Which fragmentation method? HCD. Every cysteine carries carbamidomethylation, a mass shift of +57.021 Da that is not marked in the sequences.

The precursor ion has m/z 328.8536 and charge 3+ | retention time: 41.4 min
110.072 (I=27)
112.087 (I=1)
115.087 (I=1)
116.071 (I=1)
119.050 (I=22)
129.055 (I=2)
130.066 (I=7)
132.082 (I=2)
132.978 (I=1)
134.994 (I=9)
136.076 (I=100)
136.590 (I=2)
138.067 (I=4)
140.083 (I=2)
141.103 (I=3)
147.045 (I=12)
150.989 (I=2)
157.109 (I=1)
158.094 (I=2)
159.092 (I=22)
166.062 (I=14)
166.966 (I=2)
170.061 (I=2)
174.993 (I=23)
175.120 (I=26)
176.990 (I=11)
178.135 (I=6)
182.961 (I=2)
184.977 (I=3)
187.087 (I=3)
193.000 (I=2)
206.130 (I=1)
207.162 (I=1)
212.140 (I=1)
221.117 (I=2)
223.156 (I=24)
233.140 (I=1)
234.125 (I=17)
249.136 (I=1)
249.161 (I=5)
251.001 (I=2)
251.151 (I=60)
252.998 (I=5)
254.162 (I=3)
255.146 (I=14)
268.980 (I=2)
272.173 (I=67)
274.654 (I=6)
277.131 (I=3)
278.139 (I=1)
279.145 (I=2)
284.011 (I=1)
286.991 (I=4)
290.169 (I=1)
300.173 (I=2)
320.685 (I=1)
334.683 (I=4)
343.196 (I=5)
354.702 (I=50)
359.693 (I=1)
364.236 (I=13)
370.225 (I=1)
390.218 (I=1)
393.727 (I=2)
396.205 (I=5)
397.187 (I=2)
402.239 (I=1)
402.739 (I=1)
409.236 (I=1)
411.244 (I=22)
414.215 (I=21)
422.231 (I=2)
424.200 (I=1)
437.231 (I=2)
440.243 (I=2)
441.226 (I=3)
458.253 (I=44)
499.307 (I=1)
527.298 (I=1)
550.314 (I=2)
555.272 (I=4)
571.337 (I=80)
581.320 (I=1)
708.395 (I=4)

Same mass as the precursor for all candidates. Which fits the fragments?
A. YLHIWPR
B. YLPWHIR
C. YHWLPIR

The answer is YLHIWPR, option A.

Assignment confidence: secure, 99%
Explained peaks: 110.072 (imm(H)), 112.087 (imm(R-NH3)), 136.076 (imm(Y)), 136.590 (y2²⁺), 157.109 (y1-H2O), 158.094 (y1-NH3), 159.092 (imm(W)), 175.120 (y1), 221.117 (y3-NH3²⁺), 223.156 (internal LH-CO), 249.161 (a2), 251.151 (internal LH), 254.162 (y2-H2O), 255.146 (y2-NH3), 272.173 (y2), 300.173 (internal IW), 354.702 (y5²⁺), 364.236 (internal LHI), 396.205 (b3-H2O), 411.244 (y6²⁺), 414.215 (b3), 437.231 (internal HIW), 440.243 (y3-H2O), 441.226 (y3-NH3), 458.253 (y3), 499.307 (a4), 527.298 (b4), 550.314 (internal LHIW), 571.337 (y4), 708.395 (y5)